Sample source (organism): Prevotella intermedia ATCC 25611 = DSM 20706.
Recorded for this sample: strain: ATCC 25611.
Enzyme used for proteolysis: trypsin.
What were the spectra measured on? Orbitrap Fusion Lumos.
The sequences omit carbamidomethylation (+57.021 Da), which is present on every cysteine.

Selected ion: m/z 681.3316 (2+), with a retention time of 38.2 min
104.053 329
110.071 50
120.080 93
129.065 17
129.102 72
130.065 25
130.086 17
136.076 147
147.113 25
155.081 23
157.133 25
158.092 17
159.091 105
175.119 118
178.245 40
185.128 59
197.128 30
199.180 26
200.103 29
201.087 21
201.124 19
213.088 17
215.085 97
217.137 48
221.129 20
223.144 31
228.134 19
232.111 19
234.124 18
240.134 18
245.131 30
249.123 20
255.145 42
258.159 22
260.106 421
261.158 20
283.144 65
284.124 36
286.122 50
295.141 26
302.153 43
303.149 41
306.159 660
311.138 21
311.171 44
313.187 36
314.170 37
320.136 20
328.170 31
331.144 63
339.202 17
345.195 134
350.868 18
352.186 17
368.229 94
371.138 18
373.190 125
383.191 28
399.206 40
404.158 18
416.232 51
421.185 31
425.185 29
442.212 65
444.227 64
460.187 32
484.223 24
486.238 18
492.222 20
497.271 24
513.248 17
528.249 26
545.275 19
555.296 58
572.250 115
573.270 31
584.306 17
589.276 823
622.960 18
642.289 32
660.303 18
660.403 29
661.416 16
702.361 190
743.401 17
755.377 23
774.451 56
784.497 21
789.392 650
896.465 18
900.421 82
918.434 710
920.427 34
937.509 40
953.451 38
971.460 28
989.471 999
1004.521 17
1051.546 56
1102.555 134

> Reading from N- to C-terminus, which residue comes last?
Arginine, i.e. R.

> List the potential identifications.
AGMLAESIPADMR [very strong]

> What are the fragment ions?
| m/z | ion |
|---|---|
| 175.119 | y1 |
| 306.159 | y2 |
| 421.185 | y3 |
| 492.222 | y4 |
| 589.276 | y5 |
| 702.361 | y6 |
| 789.392 | y7 |
| 918.434 | y8 |
| 989.471 | y9 |
| 1102.555 | y10 |
| 129.065 | b2 |
| 260.106 | b3 |
| 373.190 | b4 |
| 444.227 | b5 |
| 573.270 | b6 |
| 660.303 | b7 |
| 158.092 | y1-17 |
| 404.158 | y3-17 |
| 572.250 | y5-17 |
| 900.421 | y8-18 |
| 971.460 | y9-18 |
| 486.238 | y9-18(2+) |
| 642.289 | b7-18 |
| 755.377 | b8-18 |
| 232.111 | a3 |
| 345.195 | a4 |
| 416.232 | a5 |
| 545.275 | a6 |
| 157.133 | int(LA-28) |
| 185.128 | int(LA) |
| 201.087 | int(AE) |
| 201.124 | int(SI) |
| 217.137 | int(ML-28) |
| 245.131 | int(ML) |
| 284.124 | int(PAD) |
| 302.153 | int(GML) |
| 314.170 | int(LAE) |
| 104.053 | immonium M |
Apparently also in the isolation window: YFNYNASTILR [z=2] - b2 311.138, b3 425.185, y6 660.403, y7 774.451, y8 937.509, y9 1051.546